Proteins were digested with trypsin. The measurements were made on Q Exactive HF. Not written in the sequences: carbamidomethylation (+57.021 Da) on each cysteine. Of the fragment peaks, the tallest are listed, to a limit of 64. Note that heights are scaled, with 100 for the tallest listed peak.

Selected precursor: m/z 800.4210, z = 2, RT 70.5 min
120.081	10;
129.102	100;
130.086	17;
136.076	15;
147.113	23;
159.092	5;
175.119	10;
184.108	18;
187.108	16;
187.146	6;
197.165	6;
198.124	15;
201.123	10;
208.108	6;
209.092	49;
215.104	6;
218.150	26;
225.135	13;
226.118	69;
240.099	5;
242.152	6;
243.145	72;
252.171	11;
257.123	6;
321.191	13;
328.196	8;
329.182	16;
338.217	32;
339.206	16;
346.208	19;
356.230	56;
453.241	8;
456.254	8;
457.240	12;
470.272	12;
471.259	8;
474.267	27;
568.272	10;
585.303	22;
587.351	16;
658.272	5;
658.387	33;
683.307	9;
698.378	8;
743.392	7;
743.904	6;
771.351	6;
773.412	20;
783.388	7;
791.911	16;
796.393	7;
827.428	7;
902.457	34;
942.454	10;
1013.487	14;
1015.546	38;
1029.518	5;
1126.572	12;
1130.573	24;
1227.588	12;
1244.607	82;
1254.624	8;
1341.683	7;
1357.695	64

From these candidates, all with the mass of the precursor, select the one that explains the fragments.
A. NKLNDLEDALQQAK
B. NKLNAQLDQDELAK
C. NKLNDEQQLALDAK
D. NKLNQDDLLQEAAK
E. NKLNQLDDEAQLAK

NKLNDLEDALQQAK, candidate A. b and y ions matched: 23 for A, 9 for B, 11 for C, 9 for D and 9 for E.

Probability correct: 99%
Peak annotations:
ion	m/z
y(1)	147.11
y(2)	218.15
y(3)	346.21
y(4)	474.27
y(5)	587.35
y(6)	658.39
y(7)	773.41
y(8)	902.46
y(9)	1015.55
y(10)	1130.57
y(11)	1244.61
y(12)	1357.70
y(13)++	743.39
b(2)	243.15
b(3)	356.23
b(4)	470.27
b(5)	585.30
b(6)	698.38
b(7)	827.43
b(8)	942.45
b(9)	1013.49
b(10)	1126.57
b(11)	1254.62
y(1)-H2O	129.10
y(1)-NH3	130.09
y(2)-NH3	201.12
y(3)-H2O	328.20
y(3)-NH3	329.18
y(4)-H2O	456.25
y(4)-NH3	457.24
y(11)-NH3	1227.59
b(2)-H2O	225.14
b(2)-NH3	226.12
b(3)-H2O	338.22
b(3)-NH3	339.21
b(4)-NH3	453.24
b(5)-NH3	568.27
precursor-NH3++	791.91
internal LQ	242.15
internal QQ	257.12
internal KLND	471.26